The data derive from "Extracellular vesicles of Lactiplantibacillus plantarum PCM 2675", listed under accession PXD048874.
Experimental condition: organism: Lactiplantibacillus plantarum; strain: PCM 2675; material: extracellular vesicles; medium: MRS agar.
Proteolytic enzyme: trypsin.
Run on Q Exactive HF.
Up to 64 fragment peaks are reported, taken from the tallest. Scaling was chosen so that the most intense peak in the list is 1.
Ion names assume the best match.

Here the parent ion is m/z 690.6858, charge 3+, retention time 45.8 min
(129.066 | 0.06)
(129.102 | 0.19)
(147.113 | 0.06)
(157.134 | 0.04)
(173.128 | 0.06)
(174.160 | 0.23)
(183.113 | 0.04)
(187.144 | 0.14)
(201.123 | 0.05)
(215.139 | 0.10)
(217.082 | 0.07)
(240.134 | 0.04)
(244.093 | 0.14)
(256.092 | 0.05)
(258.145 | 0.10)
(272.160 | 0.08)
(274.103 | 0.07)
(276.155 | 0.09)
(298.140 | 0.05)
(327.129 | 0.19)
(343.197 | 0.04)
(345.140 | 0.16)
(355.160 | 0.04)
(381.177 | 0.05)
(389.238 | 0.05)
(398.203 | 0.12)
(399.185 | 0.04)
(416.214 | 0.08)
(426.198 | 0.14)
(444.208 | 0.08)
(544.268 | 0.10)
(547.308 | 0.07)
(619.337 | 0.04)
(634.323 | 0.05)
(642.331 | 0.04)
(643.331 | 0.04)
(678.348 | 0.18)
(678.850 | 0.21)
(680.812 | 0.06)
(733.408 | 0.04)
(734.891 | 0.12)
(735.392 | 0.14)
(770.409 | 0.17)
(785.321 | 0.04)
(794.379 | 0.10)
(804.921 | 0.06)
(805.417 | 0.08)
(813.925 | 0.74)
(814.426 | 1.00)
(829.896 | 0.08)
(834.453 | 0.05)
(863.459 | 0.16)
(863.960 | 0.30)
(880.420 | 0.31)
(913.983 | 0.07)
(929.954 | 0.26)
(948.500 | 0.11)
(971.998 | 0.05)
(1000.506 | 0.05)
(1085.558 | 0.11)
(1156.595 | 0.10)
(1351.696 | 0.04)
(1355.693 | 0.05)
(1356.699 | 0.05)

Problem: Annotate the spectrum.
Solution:
147.11	y1
276.16	y2
389.24	y3
547.31	y5
733.41	y7
834.45	y8
948.50	y9
1085.56	y10
1156.60	y11
1355.69	y13
678.35	y13^2
734.89	y14^2
770.41	y15^2
813.93	y16^2
863.46	y17^2
913.98	y18^2
129.07	b2
244.09	b3
345.14	b4
444.21	b5
129.10	y1-H2O
258.15	y2-H2O
634.32	y12-NH3^2
804.92	y16-H2O^2
805.42	y16-NH3^2
327.13	b4-H2O
426.20	b5-H2O
416.21	a5
173.13	int(TV-CO)
183.11	int(TV-H2O)
201.12	int(TV)
217.08	int(DT)
256.09	int(GDT-H2O)
272.16	int(SAI)
274.10	int(GDT)
343.20	int(SAIA)
678.85	y13^2 13C
735.39	y14^2 13C
814.43	y16^2 13C
863.96	y17^2 13C
1356.70	y13 13C

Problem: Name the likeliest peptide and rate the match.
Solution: AGDTVSAIAQAHNTSVSAIEK (0.99)